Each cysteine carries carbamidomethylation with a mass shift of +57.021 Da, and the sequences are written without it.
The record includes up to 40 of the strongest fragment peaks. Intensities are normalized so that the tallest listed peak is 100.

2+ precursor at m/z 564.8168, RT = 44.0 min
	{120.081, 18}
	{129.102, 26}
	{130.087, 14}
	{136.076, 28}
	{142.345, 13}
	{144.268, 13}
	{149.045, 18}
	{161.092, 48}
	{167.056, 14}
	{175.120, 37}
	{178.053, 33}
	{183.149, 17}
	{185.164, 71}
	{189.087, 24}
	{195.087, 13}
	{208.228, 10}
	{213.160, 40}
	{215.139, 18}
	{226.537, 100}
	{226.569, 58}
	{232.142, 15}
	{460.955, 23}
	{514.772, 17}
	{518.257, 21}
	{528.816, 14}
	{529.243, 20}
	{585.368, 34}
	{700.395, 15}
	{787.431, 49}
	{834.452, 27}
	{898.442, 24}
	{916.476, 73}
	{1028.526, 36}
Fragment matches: 175.120 y1, 185.164 a2, 213.160 b2, 585.368 y5, 700.395 y6, 787.431 y7, 916.476 y8
Suggested sequence: VLESDSPILR (near certain, 99%)
Mods: none; Calculated monoisotopic mass: 1127.6186 Da; Explained intensity: 32%; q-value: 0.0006; From protein: RING-type E3 ubiquitin transferase (FOMPIDRAFT_149562, S8ECN1); Order not fixed by the main ion series: V1-L2, S6-L9

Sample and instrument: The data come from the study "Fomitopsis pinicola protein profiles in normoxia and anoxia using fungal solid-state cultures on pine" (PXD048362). The sample was taken from Fomitopsis pinicola. Digestion was done with trypsin. The measurements were made on Orbitrap Exploris 480.